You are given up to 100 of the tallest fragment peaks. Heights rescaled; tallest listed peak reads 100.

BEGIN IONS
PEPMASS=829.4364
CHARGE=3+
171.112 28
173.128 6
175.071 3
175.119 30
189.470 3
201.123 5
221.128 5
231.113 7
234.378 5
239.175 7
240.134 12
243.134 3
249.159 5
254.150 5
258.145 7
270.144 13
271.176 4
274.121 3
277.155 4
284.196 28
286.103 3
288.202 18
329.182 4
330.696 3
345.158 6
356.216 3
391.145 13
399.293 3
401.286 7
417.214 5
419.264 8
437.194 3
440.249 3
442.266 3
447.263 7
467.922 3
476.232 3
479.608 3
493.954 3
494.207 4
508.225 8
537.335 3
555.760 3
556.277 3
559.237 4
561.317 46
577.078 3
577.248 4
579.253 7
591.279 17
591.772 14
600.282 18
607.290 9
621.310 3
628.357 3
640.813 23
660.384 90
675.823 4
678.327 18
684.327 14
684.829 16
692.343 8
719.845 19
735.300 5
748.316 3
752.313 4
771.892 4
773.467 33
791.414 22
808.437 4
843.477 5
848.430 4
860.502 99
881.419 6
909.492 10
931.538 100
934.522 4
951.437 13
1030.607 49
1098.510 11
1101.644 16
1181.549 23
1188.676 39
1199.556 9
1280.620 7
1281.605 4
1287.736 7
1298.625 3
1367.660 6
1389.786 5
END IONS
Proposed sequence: VALYC[Carbamidomethyl]ALC[Carbamidomethyl]FTVSAVASLVC[Carbamidomethyl]LLR
Assignment confidence: very high, 99%
Competing matches: -
Modifications: carbamidomethylation on C5, carbamidomethylation on C8 and carbamidomethylation on C19
Elemental formula: C111H184N28O30S3
Theoretical neutral mass: 2485.2895 Da
Precursor mass error: -0.9 ppm
Organism: Homo sapiens
Marked peaks:
m/z 175.119: y1
m/z 288.202: y2
m/z 401.286: y3
m/z 561.317: y4
m/z 660.384: y5
m/z 330.696: y5^2+
m/z 773.467: y6
m/z 860.502: y7
m/z 931.538: y8
m/z 1030.607: y9
m/z 1101.644: y10
m/z 1188.676: y11
m/z 1287.736: y12
m/z 171.112: b2
m/z 284.196: b3
m/z 447.263: b4
m/z 607.290: b5
m/z 678.327: b6
m/z 791.414: b7
m/z 951.437: b8
m/z 1098.510: b9
m/z 1199.556: b10
m/z 1298.625: b11
m/z 271.176: y2-17
m/z 843.477: y7-17
m/z 1181.549: b10-18
m/z 1280.620: b11-18
m/z 419.264: a4
m/z 173.128: int TV-28
m/z 201.123: int TV
m/z 240.134: int VSA-18
m/z 249.159: int LY-28
m/z 258.145: int VSA
m/z 274.121: int LC[Carbamidomethyl]
m/z 277.155: int LY
m/z 329.182: int SAVA
m/z 345.158: int C[Carbamidomethyl]AL
m/z 508.225: int ALYC[Carbamidomethyl]
m/z 1281.605: b11-18 13C

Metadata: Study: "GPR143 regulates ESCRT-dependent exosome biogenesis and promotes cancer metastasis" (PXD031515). Sample source (organism): Homo sapiens. The data come from Q Exactive.